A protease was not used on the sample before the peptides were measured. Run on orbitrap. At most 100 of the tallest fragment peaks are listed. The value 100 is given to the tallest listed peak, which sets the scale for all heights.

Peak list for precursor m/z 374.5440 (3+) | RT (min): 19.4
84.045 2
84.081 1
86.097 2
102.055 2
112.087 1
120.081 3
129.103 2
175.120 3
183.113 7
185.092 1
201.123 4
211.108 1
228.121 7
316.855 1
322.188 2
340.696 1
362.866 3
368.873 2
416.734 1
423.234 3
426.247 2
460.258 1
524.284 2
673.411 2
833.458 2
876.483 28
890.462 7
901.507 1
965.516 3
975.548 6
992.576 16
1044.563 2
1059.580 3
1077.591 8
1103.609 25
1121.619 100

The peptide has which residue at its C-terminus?
The residue is arginine (R).

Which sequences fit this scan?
{"EVGRRTTFR": 0.99}

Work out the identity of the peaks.
y1 175.12
y2 322.19
y3 423.23
y4 524.28
y5^2+ 340.70
y8 992.58
y7-NH3 876.48
y8-NH3 975.55
b2-H2O 211.11
a1 102.06
a2 201.12
p-NH3^3+ 368.87
p 1121.62
Imm-E-H2O 84.05
Imm-R-NH3 112.09
Imm-F 120.08